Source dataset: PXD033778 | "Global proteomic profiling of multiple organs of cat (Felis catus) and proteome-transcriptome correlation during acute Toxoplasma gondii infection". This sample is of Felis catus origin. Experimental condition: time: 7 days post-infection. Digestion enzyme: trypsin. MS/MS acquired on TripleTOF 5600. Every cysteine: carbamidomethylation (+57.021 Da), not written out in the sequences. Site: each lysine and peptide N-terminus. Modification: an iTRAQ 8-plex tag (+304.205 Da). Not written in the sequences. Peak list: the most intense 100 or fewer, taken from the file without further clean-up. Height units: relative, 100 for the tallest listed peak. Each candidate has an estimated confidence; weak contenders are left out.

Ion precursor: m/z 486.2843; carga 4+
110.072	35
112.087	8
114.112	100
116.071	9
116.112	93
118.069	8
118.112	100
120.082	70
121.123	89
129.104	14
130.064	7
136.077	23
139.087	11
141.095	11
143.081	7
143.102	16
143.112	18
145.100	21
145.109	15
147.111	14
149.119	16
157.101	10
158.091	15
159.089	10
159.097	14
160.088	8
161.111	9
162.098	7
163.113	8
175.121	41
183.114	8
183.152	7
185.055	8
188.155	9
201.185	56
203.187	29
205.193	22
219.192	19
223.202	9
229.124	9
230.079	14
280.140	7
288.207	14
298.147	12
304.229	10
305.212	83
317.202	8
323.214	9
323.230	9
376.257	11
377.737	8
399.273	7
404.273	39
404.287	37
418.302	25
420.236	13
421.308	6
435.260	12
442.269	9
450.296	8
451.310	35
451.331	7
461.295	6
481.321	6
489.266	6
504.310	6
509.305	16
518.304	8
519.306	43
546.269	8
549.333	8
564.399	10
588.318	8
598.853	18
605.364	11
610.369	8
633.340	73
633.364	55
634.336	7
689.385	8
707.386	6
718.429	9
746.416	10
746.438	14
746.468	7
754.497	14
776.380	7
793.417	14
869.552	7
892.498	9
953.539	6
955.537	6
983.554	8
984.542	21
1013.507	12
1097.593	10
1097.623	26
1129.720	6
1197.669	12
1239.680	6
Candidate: VDNLVLDDFKR
Posterior probability: 0.99
Molecular formula: C73[13C]14H144N22[15N]2O25 | Matched intensity: 42% | Source protein: C2H2-type domain-containing protein (CASZ1, A0ABI7ZVE9) | Residues: 1579-1589 | Organism: Felis catus | Precursor neutral mass: 1941.108 Da | Residues whose order the peaks leave open: F9-K10
Annotated peaks: 175.121 [y1+], 754.497 [y3+], 435.260 [y4++], 984.542 [y5+], 1097.623 [y6+], 598.853 [y7++], 404.287 [b1+], 519.306 [b2+], 633.340 [b3+], 746.438 [b4+], 158.091 [y1-NH3+], 605.364 [a3+], 112.087 [immonium R-NH3], 305.212 [cleaved tag], 114.112 [reporter ion], 116.112 [reporter ion], 118.112 [reporter ion], 121.123 [reporter ion]